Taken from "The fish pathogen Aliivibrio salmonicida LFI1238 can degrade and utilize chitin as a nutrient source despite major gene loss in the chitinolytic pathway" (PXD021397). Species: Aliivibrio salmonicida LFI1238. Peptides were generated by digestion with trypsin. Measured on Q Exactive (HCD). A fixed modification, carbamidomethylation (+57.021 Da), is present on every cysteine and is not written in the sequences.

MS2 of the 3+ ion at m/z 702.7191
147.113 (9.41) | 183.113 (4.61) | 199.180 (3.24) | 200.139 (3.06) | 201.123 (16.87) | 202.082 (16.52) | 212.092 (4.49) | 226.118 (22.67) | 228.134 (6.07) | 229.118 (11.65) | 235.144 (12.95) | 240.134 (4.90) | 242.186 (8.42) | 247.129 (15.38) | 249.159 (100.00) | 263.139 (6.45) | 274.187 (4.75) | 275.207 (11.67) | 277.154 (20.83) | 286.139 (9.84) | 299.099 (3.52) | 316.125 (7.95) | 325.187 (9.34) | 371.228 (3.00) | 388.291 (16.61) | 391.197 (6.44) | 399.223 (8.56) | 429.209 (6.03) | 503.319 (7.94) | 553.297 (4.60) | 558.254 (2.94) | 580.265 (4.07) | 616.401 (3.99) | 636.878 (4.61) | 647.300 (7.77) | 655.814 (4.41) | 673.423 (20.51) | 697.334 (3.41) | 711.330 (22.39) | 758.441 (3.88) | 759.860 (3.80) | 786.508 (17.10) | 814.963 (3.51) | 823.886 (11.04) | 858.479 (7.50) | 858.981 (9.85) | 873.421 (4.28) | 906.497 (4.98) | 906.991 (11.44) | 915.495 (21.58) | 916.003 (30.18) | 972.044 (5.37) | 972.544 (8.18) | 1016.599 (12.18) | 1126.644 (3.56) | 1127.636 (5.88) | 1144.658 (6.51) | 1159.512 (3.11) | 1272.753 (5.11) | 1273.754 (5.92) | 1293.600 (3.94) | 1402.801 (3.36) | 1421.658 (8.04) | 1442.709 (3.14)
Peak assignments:
- 147.113: y1
- 200.139: int LN-CO
- 201.123: int LD-CO
- 202.082: int NS
- 228.134: int LN
- 229.118: int LD
- 242.186: int LK
- 249.159: a2
- 275.207: y2
- 277.154: b2
- 286.139: int GLD
- 316.125: int NSN
- 371.228: int LEK
- 388.291: y3
- 391.197: b3
- 399.223: int LGLD
- 429.209: int LNSN
- 503.319: y4
- 616.401: y5
- 636.878: y11^2
- 673.423: y6
- 786.508: y7
- 814.963: y14^2
- 858.479: y15^2
- 858.981: y15^2+i
- 906.497: y16-H2O^2
- 906.991: y16-NH3^2
- 915.495: y16^2
- 916.003: y16^2+i
- 972.044: y17^2
- 972.544: y17^2+i
- 1016.599: y9
- 1126.644: y10-H2O
- 1127.636: y10-NH3
- 1144.658: y10
- 1272.753: y11
- 1273.754: y11+i
Top candidate: YLNSNLEKQTELGLDLKK
Reliability: near certain
Modifications: none | Chemical formula: C93H156N24O31 | Monoisotopic mass: 2105.1368 Da | Mass error: -0.6 ppm | Explained intensity: 71% | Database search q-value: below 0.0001 | From protein: Peptidyl-prolyl cis-trans isomerase (fkpA, B6EPR0) | Location: 67-84 | Observed mass: 2105.135 Da | Order not shown by the fragments: N5-E7, T10-E11